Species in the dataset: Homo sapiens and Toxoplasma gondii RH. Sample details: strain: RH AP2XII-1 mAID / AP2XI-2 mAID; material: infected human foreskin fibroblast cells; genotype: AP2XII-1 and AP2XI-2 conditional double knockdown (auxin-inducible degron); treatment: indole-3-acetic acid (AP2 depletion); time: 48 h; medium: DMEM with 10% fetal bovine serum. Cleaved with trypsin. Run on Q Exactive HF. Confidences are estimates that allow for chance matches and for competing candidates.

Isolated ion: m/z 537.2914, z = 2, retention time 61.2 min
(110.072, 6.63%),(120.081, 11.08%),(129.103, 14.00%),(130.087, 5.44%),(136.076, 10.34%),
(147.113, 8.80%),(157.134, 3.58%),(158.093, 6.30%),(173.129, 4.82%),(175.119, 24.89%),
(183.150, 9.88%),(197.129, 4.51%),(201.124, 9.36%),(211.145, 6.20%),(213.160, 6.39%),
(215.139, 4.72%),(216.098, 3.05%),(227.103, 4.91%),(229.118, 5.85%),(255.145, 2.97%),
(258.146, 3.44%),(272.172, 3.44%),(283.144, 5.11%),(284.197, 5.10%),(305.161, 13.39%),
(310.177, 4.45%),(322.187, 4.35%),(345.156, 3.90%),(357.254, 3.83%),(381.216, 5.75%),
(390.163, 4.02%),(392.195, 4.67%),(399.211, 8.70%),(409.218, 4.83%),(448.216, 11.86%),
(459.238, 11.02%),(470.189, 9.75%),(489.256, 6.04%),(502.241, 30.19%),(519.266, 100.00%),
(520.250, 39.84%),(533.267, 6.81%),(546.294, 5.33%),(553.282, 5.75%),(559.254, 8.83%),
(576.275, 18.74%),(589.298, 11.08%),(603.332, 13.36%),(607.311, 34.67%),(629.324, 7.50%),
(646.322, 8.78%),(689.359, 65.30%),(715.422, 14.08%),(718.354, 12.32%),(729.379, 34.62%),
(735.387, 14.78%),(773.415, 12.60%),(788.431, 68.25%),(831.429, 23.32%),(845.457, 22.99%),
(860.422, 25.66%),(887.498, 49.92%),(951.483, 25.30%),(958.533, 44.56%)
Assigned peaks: 175.12 = y1 +R, 689.36 = y5, 788.43 = y6 +V, 845.46 = y7 +G, 958.53 = y8 +L, 229.12 = b2 +DL, 158.09 = y1-NH3, 201.12 = a2, 258.15 = a3
Putative peptide: DLGVQISWR [85%]; DLGVIQSWR [10%]
The peaks leave doubt about the order of one residue pair.
Modifications: none | Mass error: +1.6 ppm | Matched intensity: 26% | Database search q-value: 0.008 | Protein match: Trans-2,3-enoyl-CoA reductase, putative (BN1205_032720, A0A0F7USI8) | Location: 75-83 | Order taken from the database: Q5-W8